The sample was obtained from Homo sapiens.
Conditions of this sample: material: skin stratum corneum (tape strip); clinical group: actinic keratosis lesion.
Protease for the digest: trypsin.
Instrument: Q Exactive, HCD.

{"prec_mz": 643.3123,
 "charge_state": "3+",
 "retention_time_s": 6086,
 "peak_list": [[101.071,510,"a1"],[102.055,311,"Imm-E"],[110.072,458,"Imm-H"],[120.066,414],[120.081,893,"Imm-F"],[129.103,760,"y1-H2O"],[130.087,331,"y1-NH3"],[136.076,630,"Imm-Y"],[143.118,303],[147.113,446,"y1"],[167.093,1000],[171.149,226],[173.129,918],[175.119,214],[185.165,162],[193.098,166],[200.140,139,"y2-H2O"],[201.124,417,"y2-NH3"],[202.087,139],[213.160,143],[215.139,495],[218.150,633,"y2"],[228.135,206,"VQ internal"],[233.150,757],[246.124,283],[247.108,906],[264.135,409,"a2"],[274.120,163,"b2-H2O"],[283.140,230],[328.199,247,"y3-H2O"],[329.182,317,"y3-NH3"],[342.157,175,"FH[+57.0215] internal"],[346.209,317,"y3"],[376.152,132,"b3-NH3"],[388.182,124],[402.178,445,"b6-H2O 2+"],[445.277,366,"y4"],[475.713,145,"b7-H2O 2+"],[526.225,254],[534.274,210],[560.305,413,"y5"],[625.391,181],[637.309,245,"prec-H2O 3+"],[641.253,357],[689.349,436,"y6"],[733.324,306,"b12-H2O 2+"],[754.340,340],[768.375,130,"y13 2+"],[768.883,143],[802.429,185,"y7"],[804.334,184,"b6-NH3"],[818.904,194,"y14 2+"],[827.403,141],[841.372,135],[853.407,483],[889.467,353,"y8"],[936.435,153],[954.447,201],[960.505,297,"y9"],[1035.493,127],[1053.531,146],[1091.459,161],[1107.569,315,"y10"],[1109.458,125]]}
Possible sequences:
1. QYTSFH[+57.0215]FASLEDVQAK - 70%
Observed mass: 1926.915 Da